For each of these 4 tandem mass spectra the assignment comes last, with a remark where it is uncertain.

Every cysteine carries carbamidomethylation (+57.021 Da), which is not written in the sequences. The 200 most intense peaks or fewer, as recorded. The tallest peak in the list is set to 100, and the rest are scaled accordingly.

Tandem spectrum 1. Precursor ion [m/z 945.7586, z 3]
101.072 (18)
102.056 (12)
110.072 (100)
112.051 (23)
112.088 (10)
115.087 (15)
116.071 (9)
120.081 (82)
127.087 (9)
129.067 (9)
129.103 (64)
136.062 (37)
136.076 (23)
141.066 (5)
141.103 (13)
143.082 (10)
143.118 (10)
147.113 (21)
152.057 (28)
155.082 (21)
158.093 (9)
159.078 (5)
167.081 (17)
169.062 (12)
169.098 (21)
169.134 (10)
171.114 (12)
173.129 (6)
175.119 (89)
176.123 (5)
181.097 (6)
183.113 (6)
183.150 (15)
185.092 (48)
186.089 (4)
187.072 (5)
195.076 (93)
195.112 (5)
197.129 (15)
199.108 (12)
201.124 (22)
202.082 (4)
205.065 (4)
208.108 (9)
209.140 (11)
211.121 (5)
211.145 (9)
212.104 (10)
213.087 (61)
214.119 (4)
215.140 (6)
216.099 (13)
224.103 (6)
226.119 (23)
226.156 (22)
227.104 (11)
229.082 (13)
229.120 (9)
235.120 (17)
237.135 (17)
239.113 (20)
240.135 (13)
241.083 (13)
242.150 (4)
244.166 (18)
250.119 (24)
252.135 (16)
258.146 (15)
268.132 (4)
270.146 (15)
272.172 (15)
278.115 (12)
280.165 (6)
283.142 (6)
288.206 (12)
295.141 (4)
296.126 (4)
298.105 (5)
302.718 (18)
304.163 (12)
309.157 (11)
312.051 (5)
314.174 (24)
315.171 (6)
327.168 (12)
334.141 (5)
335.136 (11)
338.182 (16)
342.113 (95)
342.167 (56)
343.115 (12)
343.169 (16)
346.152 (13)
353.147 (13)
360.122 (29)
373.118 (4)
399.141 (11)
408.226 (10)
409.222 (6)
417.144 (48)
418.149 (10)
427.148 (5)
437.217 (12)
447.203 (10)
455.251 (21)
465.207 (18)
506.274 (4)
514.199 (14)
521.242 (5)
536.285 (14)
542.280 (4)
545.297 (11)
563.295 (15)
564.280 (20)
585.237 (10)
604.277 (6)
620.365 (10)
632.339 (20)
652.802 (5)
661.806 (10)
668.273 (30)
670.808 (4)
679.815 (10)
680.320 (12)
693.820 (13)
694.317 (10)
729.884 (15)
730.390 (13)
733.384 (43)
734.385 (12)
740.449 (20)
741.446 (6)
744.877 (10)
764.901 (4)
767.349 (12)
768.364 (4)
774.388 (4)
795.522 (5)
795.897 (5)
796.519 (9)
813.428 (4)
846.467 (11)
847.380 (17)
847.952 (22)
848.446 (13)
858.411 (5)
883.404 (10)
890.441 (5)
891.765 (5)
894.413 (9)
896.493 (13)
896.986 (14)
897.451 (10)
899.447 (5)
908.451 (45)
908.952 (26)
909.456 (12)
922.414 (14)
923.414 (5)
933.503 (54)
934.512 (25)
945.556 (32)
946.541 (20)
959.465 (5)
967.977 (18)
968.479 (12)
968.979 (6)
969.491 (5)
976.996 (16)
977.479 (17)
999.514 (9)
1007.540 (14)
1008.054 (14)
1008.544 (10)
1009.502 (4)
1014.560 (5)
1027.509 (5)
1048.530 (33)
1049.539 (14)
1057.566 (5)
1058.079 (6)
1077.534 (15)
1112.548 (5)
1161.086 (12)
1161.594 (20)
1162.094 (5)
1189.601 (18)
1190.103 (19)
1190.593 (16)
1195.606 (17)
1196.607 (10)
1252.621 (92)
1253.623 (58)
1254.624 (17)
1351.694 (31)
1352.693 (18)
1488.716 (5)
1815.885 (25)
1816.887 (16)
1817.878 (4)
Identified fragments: 110.072 = imm H | 1252.621 = y11 | 175.119 = y1 | 120.081 = imm F | 213.087 = b2-H3PO4 | 1253.623 = y11 M+1 | 933.503 = y8 | 417.144 = b4-H3PO4 | 908.451 = y16++ | 733.384 = y6 | 1048.530 = y9 | 1351.694 = y12 | 360.122 = b3-H3PO4 | 908.952 = y16++ M+1 | 1815.885 = y16 | 934.512 = y8 M+1 | 226.119 = int GPA | 564.280 = int PETHV | 1161.594 = y21++ M+1 | 632.339 = y5 | 1190.103 = y22++ M+1 | 967.977 = y17-H2O++ | 1189.601 = y22++ | 1352.693 = y12 M+1 | 465.207 = int HPET | 101.072 = imm Q | 1195.606 = y10 | 1254.624 = y11 M+2 | 252.135 = int PAT-H2O | 338.182 = int TVH | 1816.887 = y16 M+1 | 976.996 = y17++ | 270.146 = int PAT | 922.414 = b9-H3PO4 | 1049.539 = y9 M+1 | 514.199 = b5-H3PO4 | 693.820 = b13-H3PO4++ | 1161.086 = y21++ | 327.168 = int GPAT | 909.456 = y16++ M+2 | 102.056 = imm E | 734.385 = y6 M+1 | 968.479 = y17-H2O++ M+1 | 304.163 = y2 | 846.467 = y7 | 545.297 = y4 | 744.877 = y13++ | 1196.607 = y10 M+1 | 694.317 = b13-H3PO4++ M+1 | 112.088 = imm R-NH3 | 418.149 = b4-H3PO4 M+1 | 585.237 = b6-H3PO4 | 158.093 = y1-NH3 | 968.979 = y17-H2O++ M+2 | 409.222 = int ATVH | 1112.548 = y20++ | 923.414 = b9-H3PO4 M+1 | 899.447 = y16-H2O++ | 176.123 = y1 M+1 | 1162.094 = y21++ M+2 | 506.274 = int PATVH | 1817.878 = y16 M+2
Suggested sequence: [Acetyl]-S[Phospho]TM[Oxidation]GPATVHPETHVGFDSITSQIER
Probability: 70%
Lower-ranked matches: [Acetyl]-ST[Phospho]M[Oxidation]GPATVHPETHVGFDSITSQIER, probability 30%
Protein's organism: Neurospora crassa

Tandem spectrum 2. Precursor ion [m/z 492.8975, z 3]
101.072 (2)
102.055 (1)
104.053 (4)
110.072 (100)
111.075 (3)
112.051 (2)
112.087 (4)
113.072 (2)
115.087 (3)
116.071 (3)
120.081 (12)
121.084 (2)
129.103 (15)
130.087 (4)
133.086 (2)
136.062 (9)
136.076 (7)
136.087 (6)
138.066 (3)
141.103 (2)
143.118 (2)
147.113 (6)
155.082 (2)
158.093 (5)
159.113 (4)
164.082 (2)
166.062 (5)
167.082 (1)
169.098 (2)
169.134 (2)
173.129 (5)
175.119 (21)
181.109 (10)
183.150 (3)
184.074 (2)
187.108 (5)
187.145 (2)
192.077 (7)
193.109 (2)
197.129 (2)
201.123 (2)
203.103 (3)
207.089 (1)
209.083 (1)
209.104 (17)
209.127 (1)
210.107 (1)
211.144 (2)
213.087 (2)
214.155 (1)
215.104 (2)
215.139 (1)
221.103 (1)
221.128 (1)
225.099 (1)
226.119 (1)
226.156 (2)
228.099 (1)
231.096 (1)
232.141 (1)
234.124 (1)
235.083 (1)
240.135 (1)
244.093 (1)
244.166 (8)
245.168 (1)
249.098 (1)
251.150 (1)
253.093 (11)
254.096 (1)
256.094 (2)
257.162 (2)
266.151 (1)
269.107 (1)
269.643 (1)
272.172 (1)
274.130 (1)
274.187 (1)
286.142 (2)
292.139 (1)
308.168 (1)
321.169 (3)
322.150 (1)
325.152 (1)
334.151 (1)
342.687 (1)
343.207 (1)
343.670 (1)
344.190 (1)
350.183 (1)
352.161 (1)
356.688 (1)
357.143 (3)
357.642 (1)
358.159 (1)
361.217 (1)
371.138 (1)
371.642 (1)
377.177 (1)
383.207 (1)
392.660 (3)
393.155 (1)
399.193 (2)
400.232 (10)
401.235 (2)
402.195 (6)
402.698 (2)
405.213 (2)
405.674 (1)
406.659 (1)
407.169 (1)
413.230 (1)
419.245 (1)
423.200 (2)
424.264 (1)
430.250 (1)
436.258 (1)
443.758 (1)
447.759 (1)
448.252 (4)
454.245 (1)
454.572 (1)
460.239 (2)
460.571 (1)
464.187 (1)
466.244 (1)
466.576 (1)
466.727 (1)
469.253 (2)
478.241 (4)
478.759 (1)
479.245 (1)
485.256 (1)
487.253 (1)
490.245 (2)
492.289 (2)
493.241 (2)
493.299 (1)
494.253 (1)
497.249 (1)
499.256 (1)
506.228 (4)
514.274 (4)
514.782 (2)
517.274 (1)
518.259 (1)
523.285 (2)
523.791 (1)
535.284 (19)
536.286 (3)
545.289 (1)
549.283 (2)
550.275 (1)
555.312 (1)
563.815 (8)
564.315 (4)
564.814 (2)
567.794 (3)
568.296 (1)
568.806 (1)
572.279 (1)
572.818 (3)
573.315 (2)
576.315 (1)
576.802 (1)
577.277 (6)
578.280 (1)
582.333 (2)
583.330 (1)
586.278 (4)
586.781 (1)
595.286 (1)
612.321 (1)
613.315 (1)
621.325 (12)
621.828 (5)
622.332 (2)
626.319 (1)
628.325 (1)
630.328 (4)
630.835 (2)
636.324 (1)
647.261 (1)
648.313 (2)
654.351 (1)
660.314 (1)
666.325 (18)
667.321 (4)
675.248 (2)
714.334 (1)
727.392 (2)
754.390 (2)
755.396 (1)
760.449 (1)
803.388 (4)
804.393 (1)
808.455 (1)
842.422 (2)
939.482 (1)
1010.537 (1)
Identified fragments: 110.072 = imm H | 175.119 = y1 | 621.325 = y12-H3PO4++ | 253.093 = b2 | 400.232 = y4 | 563.815 = y11-H3PO4++ | 621.828 = y12-H3PO4++ M+1 | 158.093 = y1-NH3 | 564.315 = y11-H3PO4++ M+1 | 104.053 = imm M | 112.087 = imm R-NH3 | 514.274 = y10-H3PO4++ | 111.075 = imm H M+1 | 460.239 = precursor-H3PO4+++ | 622.332 = y12-H3PO4++ M+2 | 490.245 = b9-H3PO4++ | 423.200 = b4 | 286.142 = int DVA | 399.193 = b7++ | 469.253 = y5-H3PO4 | 564.814 = y11-H3PO4++ M+2 | 401.235 = y4 M+1 | 582.333 = y6-H3PO4 | 460.571 = precursor-H3PO4+++ M+1 | 225.099 = a2 | 235.083 = b2-H2O | 334.151 = b3-H2O | 478.759 = y9-H3PO4++ | 232.141 = y2 | 226.119 = int PAG | 352.161 = b3 | 383.207 = y4-NH3 | 254.096 = b2 M+1
Suggested sequence: HDVAMSRLS[Phospho]PAGR
Probability: 98%
Intensity explained: 37%
Bonds covered: 7 of 12
Protein's organism: Neurospora crassa

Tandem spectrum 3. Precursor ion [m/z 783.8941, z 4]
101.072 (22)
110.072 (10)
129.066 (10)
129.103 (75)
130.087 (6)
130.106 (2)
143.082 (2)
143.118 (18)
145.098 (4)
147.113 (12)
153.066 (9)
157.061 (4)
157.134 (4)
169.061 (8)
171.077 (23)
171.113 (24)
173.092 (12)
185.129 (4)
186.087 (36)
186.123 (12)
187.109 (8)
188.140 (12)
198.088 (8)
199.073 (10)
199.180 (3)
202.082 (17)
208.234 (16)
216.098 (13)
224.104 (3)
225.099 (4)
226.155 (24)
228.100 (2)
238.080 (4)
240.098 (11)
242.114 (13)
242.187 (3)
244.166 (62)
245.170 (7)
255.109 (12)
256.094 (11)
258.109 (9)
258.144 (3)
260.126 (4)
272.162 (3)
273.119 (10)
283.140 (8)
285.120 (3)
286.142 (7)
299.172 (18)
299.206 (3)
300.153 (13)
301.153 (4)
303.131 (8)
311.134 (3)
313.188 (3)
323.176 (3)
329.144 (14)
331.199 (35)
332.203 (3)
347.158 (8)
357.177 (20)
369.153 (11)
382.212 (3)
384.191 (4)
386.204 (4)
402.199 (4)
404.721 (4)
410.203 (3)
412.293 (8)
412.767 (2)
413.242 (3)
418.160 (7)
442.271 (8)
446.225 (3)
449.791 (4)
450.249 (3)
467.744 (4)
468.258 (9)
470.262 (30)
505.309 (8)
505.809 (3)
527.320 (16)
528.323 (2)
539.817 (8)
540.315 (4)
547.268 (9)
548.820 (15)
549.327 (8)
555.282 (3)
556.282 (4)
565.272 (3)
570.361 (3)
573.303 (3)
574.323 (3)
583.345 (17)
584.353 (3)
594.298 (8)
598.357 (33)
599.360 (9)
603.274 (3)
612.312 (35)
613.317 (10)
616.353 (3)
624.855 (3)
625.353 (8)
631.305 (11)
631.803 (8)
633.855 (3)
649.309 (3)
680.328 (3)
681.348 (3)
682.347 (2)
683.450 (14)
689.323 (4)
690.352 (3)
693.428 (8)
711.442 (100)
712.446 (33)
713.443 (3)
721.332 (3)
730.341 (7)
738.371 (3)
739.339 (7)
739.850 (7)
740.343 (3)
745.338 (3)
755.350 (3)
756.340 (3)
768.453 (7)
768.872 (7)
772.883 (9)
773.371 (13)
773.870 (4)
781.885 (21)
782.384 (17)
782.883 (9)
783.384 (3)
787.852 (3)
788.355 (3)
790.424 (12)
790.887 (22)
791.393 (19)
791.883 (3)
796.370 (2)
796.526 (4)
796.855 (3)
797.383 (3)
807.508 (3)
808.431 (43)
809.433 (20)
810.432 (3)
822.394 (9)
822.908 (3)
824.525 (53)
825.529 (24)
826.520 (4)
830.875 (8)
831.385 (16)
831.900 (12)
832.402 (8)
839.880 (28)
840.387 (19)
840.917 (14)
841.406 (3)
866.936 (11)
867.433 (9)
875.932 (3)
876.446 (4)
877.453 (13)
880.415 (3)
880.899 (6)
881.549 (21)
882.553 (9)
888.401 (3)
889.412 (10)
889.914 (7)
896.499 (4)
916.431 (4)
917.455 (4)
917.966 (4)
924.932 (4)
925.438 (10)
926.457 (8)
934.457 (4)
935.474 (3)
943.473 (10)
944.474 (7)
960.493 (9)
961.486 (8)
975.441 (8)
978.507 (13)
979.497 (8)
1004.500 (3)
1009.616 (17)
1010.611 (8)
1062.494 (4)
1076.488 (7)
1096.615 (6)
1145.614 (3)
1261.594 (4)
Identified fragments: 711.442 = b7 | 129.103 = y1-H2O | 244.166 = y2 | 824.525 = b8 | 808.431 = y8 | 186.087 = int GQ | 331.199 = y3 | 612.312 = y6 | 598.357 = b6 | 712.446 = b7 M+1 | 839.880 = y16++ | 825.529 = b8 M+1 | 171.113 = int LG | 226.155 = y2-H2O | 101.072 = imm Q | 790.887 = y16-H3PO4++ | 881.549 = b9 | 357.177 = int GLDA | 809.433 = y8 M+1 | 840.387 = y16++ M+1 | 791.393 = y16-H3PO4++ M+1 | 299.172 = int LGQ | 143.118 = int LG-CO | 1009.616 = b10 | 202.082 = int SN | 527.320 = b5 | 548.820 = b11++ | 683.450 = a7 | 242.114 = int STA-H2O | 978.507 = y10-H3PO4 | 216.098 = int QS | 877.453 = y9-H3PO4 | 186.123 = int GK | 173.092 = int TA | 147.113 = y1 | 790.424 = y8-H2O | 255.109 = int GQS-H2O | 631.305 = y12++ | 369.153 = int GSHS | 110.072 = imm H | 273.119 = int GQS | 613.317 = y6 M+1 | 889.412 = y17++ | 882.553 = b9 M+1 | 599.360 = b6 M+1 | 468.258 = y4 | 1010.611 = b10 M+1 | 631.803 = y12++ M+1 | 412.293 = b4 | 347.158 = int SSTA | 303.131 = int QSS | 505.309 = b10++ | 283.140 = int VSN-H2O | 549.327 = b11++ M+1 | 198.088 = int QS-H2O | 693.428 = b7-H2O | 187.109 = int VS | 539.817 = b11-H2O++ | 830.875 = y16-H2O++ | 926.457 = y19-H3PO4++ | 594.298 = y6-H2O | 975.441 = y9 | 889.914 = y17++ M+1 | 418.160 = int SNTD | 245.170 = y2 M+1 | 730.341 = y14-H2O++ | 739.339 = y14++ | 1076.488 = y10 | 286.142 = int GLD | 130.087 = y1-NH3 | 880.899 = y17-NH3++ | 402.199 = y11+++ | 1261.594 = y12 | 540.315 = b11-H2O++ M+1 | 404.721 = y8++ | 386.204 = int LGQS | 260.126 = int STA | 924.932 = y18++ | 185.129 = int AI | 145.098 = int TA-CO | 157.134 = int AI-CO | 796.526 = a8 | 301.153 = int VSN | 225.099 = int SH | 1062.494 = y21++ | 880.415 = y17-H2O++ | 810.432 = y8 M+2 | 242.187 = b2 | 332.203 = y3 M+1 | 690.352 = y14-H3PO4++ | 713.443 = b7 M+2 | 272.162 = int TAV | 258.144 = int AVS | 285.120 = int QSS-H2O | 565.272 = int PVGSHS | 450.249 = y4-H2O | 299.206 = b3 | 413.242 = int LDAI | 313.188 = y3-H2O | 788.355 = y15-NH3++ M+1 | 807.508 = b8-NH3 | 787.852 = y15-NH3++ | 505.809 = b10++ M+1 | 570.361 = a6 | 633.855 = b13-H2O++ | 796.370 = y15++ | 130.106 = y1-H2O M+1 | 528.323 = b5 M+1 | 412.767 = b8++
Suggested sequence: KLGLDAILGQSSTAVSNTDGKTS[Phospho]PVGSHSPK
Probability: 98%
Intensity explained: 69%
Bonds covered: 25 of 30
Protein's organism: Neurospora crassa

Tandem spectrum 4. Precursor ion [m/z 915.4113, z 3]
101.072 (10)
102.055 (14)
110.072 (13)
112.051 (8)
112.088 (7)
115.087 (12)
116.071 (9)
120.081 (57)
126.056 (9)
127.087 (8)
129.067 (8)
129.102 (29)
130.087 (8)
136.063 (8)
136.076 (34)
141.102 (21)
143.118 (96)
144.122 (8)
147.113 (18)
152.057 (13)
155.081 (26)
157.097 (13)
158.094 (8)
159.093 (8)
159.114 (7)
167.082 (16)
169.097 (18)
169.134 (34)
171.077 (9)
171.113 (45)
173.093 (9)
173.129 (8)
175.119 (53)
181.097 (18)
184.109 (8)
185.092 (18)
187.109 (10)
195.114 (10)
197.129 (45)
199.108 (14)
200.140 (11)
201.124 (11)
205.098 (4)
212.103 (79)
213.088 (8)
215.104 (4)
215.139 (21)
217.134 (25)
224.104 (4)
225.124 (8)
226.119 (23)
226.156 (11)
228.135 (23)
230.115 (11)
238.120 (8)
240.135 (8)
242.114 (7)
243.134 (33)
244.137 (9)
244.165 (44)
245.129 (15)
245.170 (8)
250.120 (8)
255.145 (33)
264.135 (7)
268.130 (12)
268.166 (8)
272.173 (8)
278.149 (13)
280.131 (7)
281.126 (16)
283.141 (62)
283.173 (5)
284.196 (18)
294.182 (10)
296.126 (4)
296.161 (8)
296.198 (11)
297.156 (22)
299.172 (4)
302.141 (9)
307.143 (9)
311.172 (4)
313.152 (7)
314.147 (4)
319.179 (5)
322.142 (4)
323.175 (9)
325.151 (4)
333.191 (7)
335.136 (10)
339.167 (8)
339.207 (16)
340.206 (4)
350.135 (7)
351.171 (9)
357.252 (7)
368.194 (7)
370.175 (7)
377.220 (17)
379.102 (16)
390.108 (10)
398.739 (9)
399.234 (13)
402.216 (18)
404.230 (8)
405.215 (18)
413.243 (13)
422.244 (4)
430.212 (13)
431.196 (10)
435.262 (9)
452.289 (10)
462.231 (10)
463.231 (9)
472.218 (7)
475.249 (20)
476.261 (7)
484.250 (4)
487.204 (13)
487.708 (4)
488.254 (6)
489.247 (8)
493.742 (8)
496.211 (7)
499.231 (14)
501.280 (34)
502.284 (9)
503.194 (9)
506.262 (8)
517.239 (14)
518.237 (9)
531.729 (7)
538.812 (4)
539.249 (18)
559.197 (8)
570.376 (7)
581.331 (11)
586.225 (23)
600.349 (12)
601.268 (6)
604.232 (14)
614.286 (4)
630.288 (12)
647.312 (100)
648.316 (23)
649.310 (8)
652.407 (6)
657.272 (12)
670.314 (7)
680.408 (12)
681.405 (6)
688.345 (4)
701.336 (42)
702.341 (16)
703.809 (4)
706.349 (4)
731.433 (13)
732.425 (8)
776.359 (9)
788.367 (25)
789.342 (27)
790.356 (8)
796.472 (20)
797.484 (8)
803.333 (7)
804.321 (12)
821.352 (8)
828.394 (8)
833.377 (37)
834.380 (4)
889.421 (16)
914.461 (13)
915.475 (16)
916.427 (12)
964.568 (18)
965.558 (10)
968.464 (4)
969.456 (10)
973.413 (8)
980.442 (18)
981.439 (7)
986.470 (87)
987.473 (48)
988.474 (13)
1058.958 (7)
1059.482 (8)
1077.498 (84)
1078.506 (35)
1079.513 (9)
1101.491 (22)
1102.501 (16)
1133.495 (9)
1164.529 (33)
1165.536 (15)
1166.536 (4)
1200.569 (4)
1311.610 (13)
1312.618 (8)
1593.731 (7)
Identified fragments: 647.312 = y7 | 1077.498 = y11 | 212.103 = int PGG | 283.141 = int APGG | 120.081 = imm F | 175.119 = y1 | 833.377 = y9 | 1078.506 = y11 M+1 | 1164.529 = y12 | 788.367 = y17-H2O++ | 226.119 = b2 | 648.316 = y7 M+1 | 297.156 = int AAPG | 539.249 = y11++ | 980.442 = y10 | 1165.536 = y12 M+1 | 517.239 = int PGGAFS | 102.055 = imm E | 430.212 = int PGGAF | 1311.610 = y13 | 804.321 = b7-NH3 | 630.288 = y7-NH3 | 390.108 = b3-NH3 | 101.072 = a1 | 431.196 = int PFGE | 503.194 = b4-NH3 | 776.359 = y8 | 1133.495 = b11-H2O | 1079.513 = y11 M+2 | 1059.482 = y11-H2O | 821.352 = b7 | 1312.618 = y13 M+1 | 240.135 = int AAP | 158.094 = y1-NH3 | 803.333 = b7-H2O | 112.088 = imm R-NH3 | 981.439 = y10 M+1 | 1593.731 = y17 | 242.114 = int PSG | 224.104 = int PSG-H2O | 1166.536 = y12 M+2 | 422.244 = b4-H3PO4 | 834.380 = y9 M+1
Suggested sequence: QPT[Phospho]ITAESTAAPGGAFSPFGEPSGSGSR
Probability: 85%
Lower-ranked matches: QPTIT[Phospho]AESTAAPGGAFSPFGEPSGSGSR, probability 5%
Intensity explained: 30%
Bonds covered: 11 of 27
Protein's organism: Neurospora crassa

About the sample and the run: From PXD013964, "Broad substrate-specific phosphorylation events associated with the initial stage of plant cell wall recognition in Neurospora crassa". The sample was prepared from Neurospora crassa. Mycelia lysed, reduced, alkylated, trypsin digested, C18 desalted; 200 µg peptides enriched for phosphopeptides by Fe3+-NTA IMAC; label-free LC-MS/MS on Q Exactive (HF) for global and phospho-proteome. The protease used was trypsin.